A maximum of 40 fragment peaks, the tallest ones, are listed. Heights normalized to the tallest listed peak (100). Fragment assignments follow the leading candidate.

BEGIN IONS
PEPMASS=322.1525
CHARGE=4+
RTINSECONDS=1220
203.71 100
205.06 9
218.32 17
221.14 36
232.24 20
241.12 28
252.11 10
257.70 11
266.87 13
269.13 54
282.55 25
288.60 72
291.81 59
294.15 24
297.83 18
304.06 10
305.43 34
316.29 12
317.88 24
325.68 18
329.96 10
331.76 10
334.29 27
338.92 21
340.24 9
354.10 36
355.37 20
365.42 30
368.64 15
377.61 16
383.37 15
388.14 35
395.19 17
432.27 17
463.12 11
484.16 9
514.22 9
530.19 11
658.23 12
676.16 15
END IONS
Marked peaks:
- 294.15: y2 +FK
- 395.19: y3 +T
- 676.16: y6 +GSH
- 338.92: y6^2
- 269.13: b2 +HM
- 203.71: b3^2 +H
- 463.12: b4 +G
- 232.24: b4^2
- 305.43: b5^2 +F
- 334.29: b6^2 +G
- 514.22: y4-H2O
- 388.14: b3-H2O
- 241.12: a2
- 317.88: precursor-H2O^4
Interpretation: HMHGFGSHTFK 0.99
Formula: C58H80N18O14S | Monoisotopic mass: 1284.5822 Da | Precursor error: -1.0 ppm | Matched intensity: 45% | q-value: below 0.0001 | Order taken from the database: H1-M2, S7-H8, F10-K11

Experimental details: Organism of origin: Bacillus subtilis subsp. subtilis NCIB 3610 = ATCC 6051 = DSM 10. Sample conditions: strain: NCIB 3610; material: pellicle biofilm cells; time: 28 h. Enzymatic digestion was performed using trypsin. Fragmentation = HCD. The fragment scans are low resolution (about ±0.5 m/z).